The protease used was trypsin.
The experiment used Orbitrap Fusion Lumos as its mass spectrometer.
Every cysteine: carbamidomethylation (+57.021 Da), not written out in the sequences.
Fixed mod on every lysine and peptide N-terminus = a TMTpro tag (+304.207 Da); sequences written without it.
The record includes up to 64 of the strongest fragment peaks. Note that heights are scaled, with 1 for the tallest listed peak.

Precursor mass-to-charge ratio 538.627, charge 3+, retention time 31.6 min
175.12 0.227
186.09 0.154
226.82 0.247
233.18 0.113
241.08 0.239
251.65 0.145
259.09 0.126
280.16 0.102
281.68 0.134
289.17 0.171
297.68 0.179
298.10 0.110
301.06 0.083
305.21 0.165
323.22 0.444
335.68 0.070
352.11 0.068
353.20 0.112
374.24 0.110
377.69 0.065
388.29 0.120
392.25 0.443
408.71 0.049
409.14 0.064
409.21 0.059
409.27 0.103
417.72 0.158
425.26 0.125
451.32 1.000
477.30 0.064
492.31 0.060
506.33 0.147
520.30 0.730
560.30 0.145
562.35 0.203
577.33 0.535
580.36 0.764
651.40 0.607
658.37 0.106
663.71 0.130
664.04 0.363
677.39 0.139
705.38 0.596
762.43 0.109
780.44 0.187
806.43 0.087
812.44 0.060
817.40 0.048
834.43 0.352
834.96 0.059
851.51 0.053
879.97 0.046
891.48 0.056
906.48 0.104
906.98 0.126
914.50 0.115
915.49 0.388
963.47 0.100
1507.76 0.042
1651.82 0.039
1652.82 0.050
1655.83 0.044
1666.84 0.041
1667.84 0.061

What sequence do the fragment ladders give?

The precursor sits at m/z 538.627 with charge 3+, so the neutral mass is 1612.859 Da.

y ions read from the C-terminal end; the starting point is water plus a proton (19.018):
y1 451.32: +432.30 = K(+304.21)
y2 580.36: +129.04 = E
y3 651.40: +71.04 = A
y4 780.44: +129.04 = E
Delta mass, final y ion to intact peptide (MH+): 833.43 = unidentified residues

b fragments, read from the N-terminus, starting with one proton (1.007):
b1 392.25: +391.24 = S with the terminal +304.21
b2 520.30: +128.05 = Q
b3 577.33: +57.03 = G
b4 705.38: +128.05 = Q
b5 834.43: +129.05 = E
b6 963.47: +129.04 = E
What remains between the final b ion and the whole peptide (MH+, less water)? 632.39 = unidentified residues

The matching peptide is SQGQEEAEK; 1612.855 Da is its calculated mass.

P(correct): 99%
Annotation: internal QG (186.09) | internal EE-H2O (241.08) | internal EE (259.09) | y2-H2O++ (281.68) | whole tag (305.21) | b1+ (392.25) | y1+ (451.32) | a2+ (492.31) | b2+ (520.30) | b3-NH3+ (560.30) | y2-H2O+ (562.35) | b3+ (577.33) | y2+ (580.36) | y3+ (651.40) | a4+ (677.39) | b4+ (705.38) | y4-H2O+ (762.43) | y4+ (780.44) | a5+ (806.43) | b5-NH3+ (817.40) | b5+ (834.43) | y5-H2O+ (891.48) | b6+ (963.47)